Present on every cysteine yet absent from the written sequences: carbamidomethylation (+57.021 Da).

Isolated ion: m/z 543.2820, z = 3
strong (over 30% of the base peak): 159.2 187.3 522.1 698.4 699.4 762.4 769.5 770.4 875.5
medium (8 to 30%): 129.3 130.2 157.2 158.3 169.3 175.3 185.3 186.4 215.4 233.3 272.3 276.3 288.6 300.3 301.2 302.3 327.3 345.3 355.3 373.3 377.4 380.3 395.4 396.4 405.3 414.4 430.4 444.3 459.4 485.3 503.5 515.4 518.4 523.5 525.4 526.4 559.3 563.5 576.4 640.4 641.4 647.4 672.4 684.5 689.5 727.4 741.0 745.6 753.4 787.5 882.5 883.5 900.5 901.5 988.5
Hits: {"M[Oxidation]LLEHLIDELETR": "99%"}
Molecular formula: C70H118N18O24S
Precursor error: -2.8 ppm
Share of listed intensity explained: 24%
Stretches of unproven order: L3-E4
Explained peaks: y1 (175.3) | y2 (276.3) | y3 (405.3) | y4 (518.4) | y5 (647.4) | y6 (762.4) | y7 (875.5) | y8 (988.5) | y9++ (563.5) | y11++ (684.5) | y12++ (741.0) | b5 (640.4) | b6 (753.4) | b6++ (377.4) | b12++ (727.4) | b4-H2O (485.3)

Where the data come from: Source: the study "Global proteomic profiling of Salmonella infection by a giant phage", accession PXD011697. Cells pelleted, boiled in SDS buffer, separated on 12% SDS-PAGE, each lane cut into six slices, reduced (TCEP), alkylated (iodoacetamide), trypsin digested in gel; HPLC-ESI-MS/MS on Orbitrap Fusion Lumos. Experimental condition: organism: Salmonella enterica serovar Typhimurium; material: cells; medium: M9CA medium with glucose. The protease used was trypsin. Data acquired on Orbitrap Fusion Lumos. MS2 resolution: low (0.5 m/z tolerance).